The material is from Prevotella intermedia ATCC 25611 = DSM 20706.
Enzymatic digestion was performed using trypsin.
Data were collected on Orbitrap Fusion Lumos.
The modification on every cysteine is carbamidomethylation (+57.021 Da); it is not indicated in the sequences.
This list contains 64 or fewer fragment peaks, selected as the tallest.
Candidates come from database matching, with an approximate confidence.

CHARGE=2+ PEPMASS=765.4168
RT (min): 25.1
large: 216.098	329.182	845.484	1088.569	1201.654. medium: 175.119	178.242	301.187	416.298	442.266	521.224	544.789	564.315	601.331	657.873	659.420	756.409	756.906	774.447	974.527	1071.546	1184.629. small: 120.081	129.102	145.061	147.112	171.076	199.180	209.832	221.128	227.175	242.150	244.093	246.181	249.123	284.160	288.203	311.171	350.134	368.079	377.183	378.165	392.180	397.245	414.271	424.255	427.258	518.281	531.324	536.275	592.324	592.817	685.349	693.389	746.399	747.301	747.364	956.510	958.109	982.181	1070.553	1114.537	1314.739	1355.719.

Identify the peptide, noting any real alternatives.
SGALLNEADKDKLR 0.99

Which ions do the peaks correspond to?
y9 at 1088.569; b3 at 216.098; y10 at 1201.654; b4 at 329.182; y7 at 845.484; y8 at 974.527; y3 at 416.298; y1 at 175.119; y5 at 659.420; a4 at 301.187; y10^2+ at 601.331; y9-NH3 at 1071.546; precursor-NH3^2+ at 756.906; y6 at 774.447; precursor-H2O^2+ at 756.409; y9^2+ at 544.789; y11^2+ at 657.873; b5 at 442.266; y10-NH3 at 1184.629; a5 at 414.271; y12^2+ at 693.389; y4 at 531.324; y2 at 288.203; b11 at 1114.537; b2 at 145.061; y10-NH3^2+ at 592.817; y11 at 1314.739; y9-NH3^2+ at 536.275; int NE at 244.093; b5-H2O at 424.255; y10-H2O^2+ at 592.324; b7 at 685.349; int LL at 227.175; b13 at 1355.719; y8-H2O at 956.510; b4-H2O at 311.171; y9-H2O at 1070.553; int LL-CO at 199.180; int GAL at 242.150

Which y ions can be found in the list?
y1, y2, y3, y4, y5, y6, y7, y8, y9, y10, y11 and y12.

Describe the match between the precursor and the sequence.
theoretical_mz=765.4177; error=-1.2 ppm.

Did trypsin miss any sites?
Missed cleavages: 2; C-terminal to K10 and K12.

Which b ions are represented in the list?
b2, b3, b4, b5, b7, b11 and b13.